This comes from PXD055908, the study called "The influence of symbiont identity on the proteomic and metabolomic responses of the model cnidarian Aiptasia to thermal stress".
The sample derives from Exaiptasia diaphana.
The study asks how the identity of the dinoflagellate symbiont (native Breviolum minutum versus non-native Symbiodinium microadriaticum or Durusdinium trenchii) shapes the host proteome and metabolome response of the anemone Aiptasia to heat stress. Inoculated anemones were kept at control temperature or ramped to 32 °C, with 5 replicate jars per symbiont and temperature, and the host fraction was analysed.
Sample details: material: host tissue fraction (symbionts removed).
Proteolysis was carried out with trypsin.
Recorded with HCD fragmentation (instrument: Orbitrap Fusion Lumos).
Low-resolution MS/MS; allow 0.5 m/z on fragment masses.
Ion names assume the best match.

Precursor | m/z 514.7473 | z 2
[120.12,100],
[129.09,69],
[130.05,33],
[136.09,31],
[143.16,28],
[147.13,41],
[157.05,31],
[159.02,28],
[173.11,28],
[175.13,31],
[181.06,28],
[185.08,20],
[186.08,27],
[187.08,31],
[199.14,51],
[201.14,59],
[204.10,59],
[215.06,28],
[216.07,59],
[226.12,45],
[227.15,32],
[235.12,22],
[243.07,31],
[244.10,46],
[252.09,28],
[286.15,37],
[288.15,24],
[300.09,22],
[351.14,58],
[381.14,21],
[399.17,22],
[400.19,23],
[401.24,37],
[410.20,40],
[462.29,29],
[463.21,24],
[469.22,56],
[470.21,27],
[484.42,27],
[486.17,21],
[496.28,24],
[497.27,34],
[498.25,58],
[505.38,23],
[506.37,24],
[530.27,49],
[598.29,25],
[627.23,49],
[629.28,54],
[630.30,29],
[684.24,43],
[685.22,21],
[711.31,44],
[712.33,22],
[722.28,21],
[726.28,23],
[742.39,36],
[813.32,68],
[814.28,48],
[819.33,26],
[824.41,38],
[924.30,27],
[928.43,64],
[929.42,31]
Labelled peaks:
147.13: y1 +K
204.10: y2 +G
351.14: y3 +F
498.25: y4 +F
684.24: y5 +W
813.32: y6 +E
216.07: b2 +SQ
129.09: y1-18
186.08: y2-18
120.12: immonium F
159.02: immonium W
685.22: y5 iso1
Candidates, best first: {"SQEWFFGK": "99%"}
Mods: none
Molecular formula: C50H65N11O13
Calculated mass: 1027.4763 Da
Mass error: +3.6 ppm
Explained intensity: 27%
Backbone bonds with an ion: 6 of 7
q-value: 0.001
Neutral mass: 1027.480 Da
Order not fixed by the main ion series: S1-Q2